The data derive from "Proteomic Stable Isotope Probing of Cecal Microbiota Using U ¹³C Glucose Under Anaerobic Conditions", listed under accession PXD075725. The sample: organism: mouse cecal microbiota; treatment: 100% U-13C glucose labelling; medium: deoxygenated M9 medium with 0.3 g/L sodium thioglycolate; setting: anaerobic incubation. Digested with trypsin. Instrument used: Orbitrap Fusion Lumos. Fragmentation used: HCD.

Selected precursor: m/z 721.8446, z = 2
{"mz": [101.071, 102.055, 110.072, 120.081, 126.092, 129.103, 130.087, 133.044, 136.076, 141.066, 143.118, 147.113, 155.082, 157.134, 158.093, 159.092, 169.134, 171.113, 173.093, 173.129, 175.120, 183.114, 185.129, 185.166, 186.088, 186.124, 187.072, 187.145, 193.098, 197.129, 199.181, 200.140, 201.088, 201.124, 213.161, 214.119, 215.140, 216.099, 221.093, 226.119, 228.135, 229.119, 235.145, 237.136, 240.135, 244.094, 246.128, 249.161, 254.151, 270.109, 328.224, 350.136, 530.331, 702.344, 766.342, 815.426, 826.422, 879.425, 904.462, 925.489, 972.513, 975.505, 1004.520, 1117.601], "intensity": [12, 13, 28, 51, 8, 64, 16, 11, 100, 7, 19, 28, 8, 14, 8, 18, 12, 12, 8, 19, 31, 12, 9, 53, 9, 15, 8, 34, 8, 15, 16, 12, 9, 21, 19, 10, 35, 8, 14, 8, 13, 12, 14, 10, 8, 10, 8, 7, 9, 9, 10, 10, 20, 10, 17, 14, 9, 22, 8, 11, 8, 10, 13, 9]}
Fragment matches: {"y1 +R": 175.120, "y6": 766.342, "y7 +L": 879.425, "b2 +YG": 221.093, "b3 +E": 350.136, "y1-NH3": 158.093, "y6-CH4SO": 702.344, "y7-CH4SO": 815.426, "a2": 193.098, "E immonium": 102.055, "Y immonium": 136.076}
Interpretation: YGETLLEDSM[+15.9949]IR
Probability correct: 0.90
Elemental formula: C61H99N15O23S | Precursor error: -0.9 ppm | Share of listed intensity explained: 23% | Bond coverage: 5 of 11 | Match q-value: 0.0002 | Order not fixed by the main ion series: Y1-G2, T4-L5, E7-I11